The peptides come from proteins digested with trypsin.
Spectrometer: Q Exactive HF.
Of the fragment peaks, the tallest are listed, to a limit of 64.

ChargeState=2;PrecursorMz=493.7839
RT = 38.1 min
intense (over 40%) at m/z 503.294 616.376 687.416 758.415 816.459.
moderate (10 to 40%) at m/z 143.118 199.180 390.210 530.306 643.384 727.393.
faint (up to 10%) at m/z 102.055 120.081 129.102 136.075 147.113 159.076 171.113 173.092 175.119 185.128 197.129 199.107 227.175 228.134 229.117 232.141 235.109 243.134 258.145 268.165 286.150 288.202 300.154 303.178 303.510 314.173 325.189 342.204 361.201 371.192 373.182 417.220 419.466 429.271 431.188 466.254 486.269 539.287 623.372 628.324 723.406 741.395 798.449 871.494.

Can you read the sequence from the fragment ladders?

At charge 2+, a precursor m/z of 493.7839 gives a neutral mass of 985.553 Da.

The y series goes from the C-terminus, and its starting value is water plus a proton (19.018):
y1 175.119: +156.101 = R
y2 303.178: +128.059 = Q
y3 390.210: +87.032 = S
y4 503.294: +113.084 = L/I
y5 616.376: +113.082 = L/I
y6 687.416: +71.040 = A
y7 816.459: +129.043 = E
Last y ion to MH+: 170.10 = maybe A + V, or G + L/I; order not shown

Series: b; read from: N-terminus; start: a proton (1.007):
b2 171.113: +170.106 = maybe A + V, or G + L/I; order not shown
b3 300.154: +129.041 = E
b4 371.192: +71.038 = A

That gives (170.106 Da)EALLSQR; these steps do not settle the rest. Read L as L or I.

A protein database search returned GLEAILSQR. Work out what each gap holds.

170.106 = GL (calculated 170.106)
The whole peptide comes to 985.556 Da, against 985.553 measured.

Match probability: 99%
Peak annotations: 175.119 [y1+ +R], 303.178 [y2+ +Q], 390.210 [y3+ +S], 503.294 [y4+ +L], 616.376 [y5+ +I], 687.416 [y6+ +A], 816.459 [y7+ +E], 171.113 [b2+ +GL], 300.154 [b3+ +E], 371.192 [b4+ +A], 286.150 [y2-NH3+], 373.182 [y3-NH3+], 486.269 [y4-NH3+], 798.449 [y7-H2O+], 143.118 [a2+], 185.128 [int(AI)], 243.134 [int(LE)], 314.173 [int(LEA)], 102.055 [immonium E]
Likely co-fragmented peptide: LIDLINAGR/2 at m/z 492.80, with 227.175 [b2+], 232.141 [y2+], 342.204 [b3+], 417.220 [y4+], 530.306 [y5+], 643.384 [y6+], 758.415 [y7+], 871.494 [y8+]